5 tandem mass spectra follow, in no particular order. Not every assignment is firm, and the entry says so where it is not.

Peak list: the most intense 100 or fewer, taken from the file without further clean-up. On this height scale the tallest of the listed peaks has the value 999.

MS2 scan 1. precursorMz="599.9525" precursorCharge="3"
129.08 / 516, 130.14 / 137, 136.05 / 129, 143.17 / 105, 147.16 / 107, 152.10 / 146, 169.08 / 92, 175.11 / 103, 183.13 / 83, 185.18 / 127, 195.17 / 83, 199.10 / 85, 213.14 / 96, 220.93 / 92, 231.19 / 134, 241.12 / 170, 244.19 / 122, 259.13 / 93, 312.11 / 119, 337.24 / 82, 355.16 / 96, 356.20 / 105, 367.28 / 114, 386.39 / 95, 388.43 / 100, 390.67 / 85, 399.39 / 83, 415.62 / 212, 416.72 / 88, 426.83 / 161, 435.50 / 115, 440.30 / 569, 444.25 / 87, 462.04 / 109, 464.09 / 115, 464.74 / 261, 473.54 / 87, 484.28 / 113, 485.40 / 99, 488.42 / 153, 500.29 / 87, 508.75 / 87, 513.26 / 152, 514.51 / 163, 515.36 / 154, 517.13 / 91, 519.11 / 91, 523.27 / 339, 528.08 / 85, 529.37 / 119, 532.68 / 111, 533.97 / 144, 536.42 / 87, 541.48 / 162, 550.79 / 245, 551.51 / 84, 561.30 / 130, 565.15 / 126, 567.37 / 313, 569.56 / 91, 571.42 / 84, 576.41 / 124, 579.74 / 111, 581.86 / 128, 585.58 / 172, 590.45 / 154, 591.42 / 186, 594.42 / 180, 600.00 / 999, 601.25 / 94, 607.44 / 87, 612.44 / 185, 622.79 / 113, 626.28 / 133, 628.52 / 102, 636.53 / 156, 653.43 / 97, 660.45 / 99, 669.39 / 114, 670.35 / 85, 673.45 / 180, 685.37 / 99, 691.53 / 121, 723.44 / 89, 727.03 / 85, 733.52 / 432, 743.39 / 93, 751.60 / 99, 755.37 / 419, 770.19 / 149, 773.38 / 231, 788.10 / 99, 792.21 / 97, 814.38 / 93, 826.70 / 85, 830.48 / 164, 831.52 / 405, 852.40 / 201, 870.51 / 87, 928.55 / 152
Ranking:
1. EEAGKEEPPPLT[+79.9663]PPAR, 99%
Molecular formula: C75H121N20O29P
Precursor mass error: +0.6 ppm
Explained intensity: 24%
Fragment matches:
y4: 440.30
y7-H3PO4: 733.52
b7-H2O: 755.37
y7: 831.52
y5-H3PO4: 523.27
parent-H3PO4 3+: 567.37
y8 2+: 464.74
b7: 773.38
y8: 928.55
y9 2+: 513.26
b9 2+: 484.28
y1: 175.11
b2: 259.13
b8: 870.51

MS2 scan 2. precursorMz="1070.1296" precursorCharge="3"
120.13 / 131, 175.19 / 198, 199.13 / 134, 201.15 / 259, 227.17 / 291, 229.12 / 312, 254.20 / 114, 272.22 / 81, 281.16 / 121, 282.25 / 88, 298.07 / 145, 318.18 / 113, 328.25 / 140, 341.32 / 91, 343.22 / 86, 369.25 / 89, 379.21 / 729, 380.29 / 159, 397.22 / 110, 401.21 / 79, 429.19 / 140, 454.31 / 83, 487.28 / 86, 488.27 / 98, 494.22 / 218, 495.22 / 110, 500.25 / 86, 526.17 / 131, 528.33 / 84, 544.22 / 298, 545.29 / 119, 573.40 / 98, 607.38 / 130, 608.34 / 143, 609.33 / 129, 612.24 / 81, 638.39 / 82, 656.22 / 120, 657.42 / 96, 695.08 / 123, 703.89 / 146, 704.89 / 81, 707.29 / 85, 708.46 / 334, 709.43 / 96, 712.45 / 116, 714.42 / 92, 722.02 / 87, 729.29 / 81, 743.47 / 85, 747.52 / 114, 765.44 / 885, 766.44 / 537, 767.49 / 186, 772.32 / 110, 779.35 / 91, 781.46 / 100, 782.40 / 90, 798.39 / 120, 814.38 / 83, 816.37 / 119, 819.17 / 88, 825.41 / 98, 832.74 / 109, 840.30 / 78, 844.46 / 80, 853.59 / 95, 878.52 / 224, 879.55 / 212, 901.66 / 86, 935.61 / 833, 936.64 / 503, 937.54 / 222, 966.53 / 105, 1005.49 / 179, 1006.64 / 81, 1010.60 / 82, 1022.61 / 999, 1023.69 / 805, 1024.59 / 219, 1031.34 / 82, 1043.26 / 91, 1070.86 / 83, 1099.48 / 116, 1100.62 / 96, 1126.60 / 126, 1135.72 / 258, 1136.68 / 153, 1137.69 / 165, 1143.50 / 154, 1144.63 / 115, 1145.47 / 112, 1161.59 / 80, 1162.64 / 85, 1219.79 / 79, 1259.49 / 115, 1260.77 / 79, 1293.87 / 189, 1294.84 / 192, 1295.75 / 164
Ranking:
1. EVVTS[+79.9663]EDGSDC[+57.0215]PEAMDLGTLSGIGTLDGFR, 80%
2. EVVT[+79.9663]SEDGSDC[+57.0215]PEAMDLGTLSGIGTLDGFR, 10%
Positional isomers that this scan does not fully resolve.
Fragment matches, taking the likeliest candidate:
y10: 1022.61
y7: 765.44
y9: 935.61
y10 isotope: 1023.69
y3: 379.21
y7 isotope: 766.44
y9 isotope: 936.64
y6: 708.46
b2: 229.12
a2: 201.15
y11: 1135.72
y8: 878.52
y4: 494.22
y1: 175.19
y13 isotope: 1294.84
y13: 1293.87
b21 2+: 1137.69
y3 isotope: 380.29
y11 isotope: 1136.68
b3: 328.25
imm(F): 120.13
y5: 607.38
b10: 1099.48
b11: 1259.49
b10 isotope: 1100.62
y6 isotope: 709.43
b6-H2O: 707.29
b15 2+: 844.46
b11-H3PO4: 1161.59
y12-NH3: 1219.79
a4: 401.21
b7: 840.30

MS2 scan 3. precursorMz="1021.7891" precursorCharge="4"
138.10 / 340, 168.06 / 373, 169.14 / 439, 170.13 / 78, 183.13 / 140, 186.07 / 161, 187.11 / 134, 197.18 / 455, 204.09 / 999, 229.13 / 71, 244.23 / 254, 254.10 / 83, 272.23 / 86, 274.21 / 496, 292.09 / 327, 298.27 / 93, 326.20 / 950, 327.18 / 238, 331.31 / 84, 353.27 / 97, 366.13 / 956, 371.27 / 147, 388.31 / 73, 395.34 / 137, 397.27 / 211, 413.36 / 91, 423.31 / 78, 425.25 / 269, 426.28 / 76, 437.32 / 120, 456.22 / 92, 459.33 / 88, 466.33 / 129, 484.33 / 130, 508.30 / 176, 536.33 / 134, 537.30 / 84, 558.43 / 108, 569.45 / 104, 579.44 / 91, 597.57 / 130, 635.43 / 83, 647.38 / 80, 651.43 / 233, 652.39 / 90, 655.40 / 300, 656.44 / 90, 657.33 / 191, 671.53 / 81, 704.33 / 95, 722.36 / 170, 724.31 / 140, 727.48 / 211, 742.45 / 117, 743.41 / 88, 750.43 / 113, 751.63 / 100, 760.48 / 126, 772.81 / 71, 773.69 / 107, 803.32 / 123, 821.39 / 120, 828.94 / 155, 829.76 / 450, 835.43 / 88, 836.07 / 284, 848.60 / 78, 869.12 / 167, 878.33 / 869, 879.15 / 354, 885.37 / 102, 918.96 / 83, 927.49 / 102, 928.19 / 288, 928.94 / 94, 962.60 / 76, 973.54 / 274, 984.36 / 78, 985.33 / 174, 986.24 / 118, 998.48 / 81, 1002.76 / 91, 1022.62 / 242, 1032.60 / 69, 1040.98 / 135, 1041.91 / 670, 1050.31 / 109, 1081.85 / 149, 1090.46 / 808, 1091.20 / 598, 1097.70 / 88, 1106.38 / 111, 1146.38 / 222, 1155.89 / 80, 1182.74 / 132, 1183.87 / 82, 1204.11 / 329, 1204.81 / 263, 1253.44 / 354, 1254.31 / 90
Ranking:
1. LASVLLYSDYGIGEVPVEPLDVPLPSTIRPAS[+79.9663]PVAGSPK, 80%
2. LASVLLYSDYGIGEVPVEPLDVPLPS[+79.9663]TIRPASPVAGSPK, 15%
Positional isomers that this scan does not fully resolve.
Fragment matches, taking the likeliest candidate:
y21 2+: 1090.46
y20 2+ or y30 3+: 1041.91
y23 2+: 1204.11
y7: 655.40
y2: 244.23
y19 2+: 985.33
b4: 371.27
b11: 1182.74
b6: 597.57
b5: 484.33
b5-H2O: 466.33
b7: 760.48
b7-H2O: 742.45
y6: 558.43
b4-H2O: 353.27
b6-H2O: 579.44
y7 isotope: 656.44
y5: 459.33
b3: 272.23
y3: 331.31
b3-H2O: 254.10
b11 isotope: 1183.87
b9: 962.60
y4: 388.31
y15 2+: 772.81
y20-H2O 2+: 1032.60

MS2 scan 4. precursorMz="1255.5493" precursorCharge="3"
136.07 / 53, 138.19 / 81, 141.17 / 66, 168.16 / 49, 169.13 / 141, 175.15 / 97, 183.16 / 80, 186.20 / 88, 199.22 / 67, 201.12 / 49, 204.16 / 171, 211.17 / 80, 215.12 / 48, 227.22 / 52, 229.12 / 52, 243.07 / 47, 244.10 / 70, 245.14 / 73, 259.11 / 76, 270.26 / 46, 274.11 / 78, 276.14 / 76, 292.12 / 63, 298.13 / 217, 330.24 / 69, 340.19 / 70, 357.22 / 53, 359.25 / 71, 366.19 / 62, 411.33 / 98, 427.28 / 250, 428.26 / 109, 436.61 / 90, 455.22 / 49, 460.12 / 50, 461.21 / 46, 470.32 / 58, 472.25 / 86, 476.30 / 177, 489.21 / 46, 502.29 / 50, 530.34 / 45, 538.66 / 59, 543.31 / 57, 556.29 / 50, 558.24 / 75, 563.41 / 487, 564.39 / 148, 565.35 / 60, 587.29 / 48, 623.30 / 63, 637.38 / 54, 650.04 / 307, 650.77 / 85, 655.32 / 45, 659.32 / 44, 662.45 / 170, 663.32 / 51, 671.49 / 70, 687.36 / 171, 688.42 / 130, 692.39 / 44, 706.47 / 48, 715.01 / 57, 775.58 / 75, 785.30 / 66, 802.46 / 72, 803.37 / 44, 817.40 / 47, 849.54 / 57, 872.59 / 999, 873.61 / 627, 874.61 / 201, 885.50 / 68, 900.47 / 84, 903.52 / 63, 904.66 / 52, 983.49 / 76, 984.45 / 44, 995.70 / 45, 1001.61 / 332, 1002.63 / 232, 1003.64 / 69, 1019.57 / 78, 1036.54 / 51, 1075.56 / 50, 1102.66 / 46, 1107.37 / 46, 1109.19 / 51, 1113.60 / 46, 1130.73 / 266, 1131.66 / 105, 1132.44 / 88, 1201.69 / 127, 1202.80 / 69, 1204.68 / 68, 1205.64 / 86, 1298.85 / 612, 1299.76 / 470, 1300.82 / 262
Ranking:
1. LISDFEDTDGEGGAYT[+79.9663]DNELDEPAEEPLVSSITR, 65%
2. LIS[+79.9663]DFEDTDGEGGAYTDNELDEPAEEPLVSSITR, 20%
Positional isomers that this scan does not fully resolve.
Fragment matches, taking the likeliest candidate:
y8: 872.59
y8 isotope: 873.61
y12: 1298.85
y5: 563.41
y12 isotope: 1299.76
y9: 1001.61
y12 2+: 650.04
y10 or y20-H3PO4 2+: 1130.73
y9 isotope: 1002.63
y4: 476.30
b6-H2O: 687.36
y6: 662.45
y5 isotope: 564.39
y11: 1201.69
y1: 175.15
y2: 276.14
y7: 775.58
b7-H2O: 802.46
y11 isotope: 1202.80
a2: 199.22
imm(Y): 136.07
b2: 227.22
y6 isotope: 663.32
b9: 1036.54
b10-H2O: 1075.56
y10-NH3: 1113.60
b7-H2O isotope: 803.37

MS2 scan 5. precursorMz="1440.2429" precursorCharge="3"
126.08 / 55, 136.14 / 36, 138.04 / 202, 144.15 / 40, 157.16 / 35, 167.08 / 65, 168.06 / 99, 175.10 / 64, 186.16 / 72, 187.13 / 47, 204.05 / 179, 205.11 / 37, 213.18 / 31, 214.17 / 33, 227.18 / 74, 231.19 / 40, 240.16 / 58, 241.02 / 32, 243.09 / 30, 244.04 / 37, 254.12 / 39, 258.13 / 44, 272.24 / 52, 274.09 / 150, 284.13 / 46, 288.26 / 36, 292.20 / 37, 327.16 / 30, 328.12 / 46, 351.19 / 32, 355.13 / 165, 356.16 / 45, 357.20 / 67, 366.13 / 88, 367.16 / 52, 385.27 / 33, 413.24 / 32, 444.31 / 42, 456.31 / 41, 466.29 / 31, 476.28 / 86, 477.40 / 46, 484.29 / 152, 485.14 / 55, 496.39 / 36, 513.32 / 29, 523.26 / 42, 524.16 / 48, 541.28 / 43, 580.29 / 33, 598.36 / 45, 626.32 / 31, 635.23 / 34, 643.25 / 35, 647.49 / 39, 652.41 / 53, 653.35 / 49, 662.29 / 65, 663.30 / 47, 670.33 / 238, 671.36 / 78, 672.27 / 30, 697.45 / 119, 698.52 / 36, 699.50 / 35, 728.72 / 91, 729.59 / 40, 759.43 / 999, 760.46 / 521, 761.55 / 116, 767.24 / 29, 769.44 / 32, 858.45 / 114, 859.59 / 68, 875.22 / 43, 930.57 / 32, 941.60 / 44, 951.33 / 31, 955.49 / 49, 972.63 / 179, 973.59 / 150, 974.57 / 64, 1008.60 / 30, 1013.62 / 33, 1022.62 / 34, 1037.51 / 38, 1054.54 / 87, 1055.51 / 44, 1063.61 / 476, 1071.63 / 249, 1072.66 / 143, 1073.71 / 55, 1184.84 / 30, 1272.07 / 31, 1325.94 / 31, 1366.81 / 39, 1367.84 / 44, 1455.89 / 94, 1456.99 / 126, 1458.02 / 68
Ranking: no confident match

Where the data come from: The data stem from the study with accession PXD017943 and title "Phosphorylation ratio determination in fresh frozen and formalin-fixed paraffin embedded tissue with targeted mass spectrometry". Sample organism: Homo sapiens. The instrument in this experiment was Orbitrap Fusion Lumos. The fragment scans are low resolution (about ±0.5 m/z).